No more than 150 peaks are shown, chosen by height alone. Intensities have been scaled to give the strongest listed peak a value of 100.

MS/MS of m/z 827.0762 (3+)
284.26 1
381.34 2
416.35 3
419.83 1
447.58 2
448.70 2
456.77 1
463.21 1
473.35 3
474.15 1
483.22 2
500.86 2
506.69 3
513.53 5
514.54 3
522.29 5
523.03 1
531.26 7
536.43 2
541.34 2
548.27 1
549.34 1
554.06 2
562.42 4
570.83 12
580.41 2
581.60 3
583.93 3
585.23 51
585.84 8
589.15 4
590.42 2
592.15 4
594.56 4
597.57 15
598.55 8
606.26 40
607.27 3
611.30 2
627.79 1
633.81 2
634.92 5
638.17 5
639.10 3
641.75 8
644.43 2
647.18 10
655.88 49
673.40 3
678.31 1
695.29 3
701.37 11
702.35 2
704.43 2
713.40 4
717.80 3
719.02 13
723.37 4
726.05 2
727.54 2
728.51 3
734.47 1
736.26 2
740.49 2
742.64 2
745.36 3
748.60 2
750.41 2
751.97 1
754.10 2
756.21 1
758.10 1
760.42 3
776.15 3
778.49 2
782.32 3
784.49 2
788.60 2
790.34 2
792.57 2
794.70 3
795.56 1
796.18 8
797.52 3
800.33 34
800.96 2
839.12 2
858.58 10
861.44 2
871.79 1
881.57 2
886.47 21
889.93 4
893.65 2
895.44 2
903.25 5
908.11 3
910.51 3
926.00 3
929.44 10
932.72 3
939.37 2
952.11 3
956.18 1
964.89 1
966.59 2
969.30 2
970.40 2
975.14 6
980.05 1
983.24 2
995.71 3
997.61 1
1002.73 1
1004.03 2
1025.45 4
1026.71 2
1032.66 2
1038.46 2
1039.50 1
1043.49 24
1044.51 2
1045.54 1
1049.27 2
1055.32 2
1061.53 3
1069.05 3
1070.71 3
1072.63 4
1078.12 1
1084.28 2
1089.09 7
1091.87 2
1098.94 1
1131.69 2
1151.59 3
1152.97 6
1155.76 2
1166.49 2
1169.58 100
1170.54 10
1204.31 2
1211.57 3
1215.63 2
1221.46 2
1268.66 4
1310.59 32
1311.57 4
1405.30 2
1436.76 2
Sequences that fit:
* RGNAGDC(+71.04)LANPAVPWGQGIDIQR	60%
Neutral mass: 2478.207 Da
Fragment assignments: y3 at 416.35 | y4 at 531.26 | b11(2+) at 570.83 | y10(2+) at 585.23 | b12-H2O(2+) or b12-NH3(2+) at 597.57 | b12(2+) at 606.26 | y11(2+) at 634.92 | y5 at 644.43 | b13-H2O(2+) or b13-NH3(2+) at 647.18 | b13(2+) at 655.88 | y6 at 701.37 | y6 M+1 at 702.35 | b14(2+) at 704.43 | y13(2+) at 719.02 | b7 at 745.36 | b15(2+) at 797.52 | y8 at 886.47 | b17(2+) at 889.93 | b9 at 929.44 | b19(2+) at 975.14 | b10-H2O at 1025.45 | b10 at 1043.49 | b10 M+1 at 1044.51 | y9 at 1072.63 | b21(2+) at 1089.09 | y10-H2O at 1151.59 | y10 at 1169.58 | y10 M+1 at 1170.54 | b12 at 1211.57 | y11 at 1268.66 | b13 at 1310.59 | b13 M+1 at 1311.57

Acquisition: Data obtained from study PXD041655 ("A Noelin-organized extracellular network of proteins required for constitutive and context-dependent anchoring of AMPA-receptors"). Organisms in this study: Mus musculus and Rattus norvegicus. Proteins were subjected to digestion with trypsin. The fragmentation method was CID. Expect fragment mass errors of up to 0.5 m/z.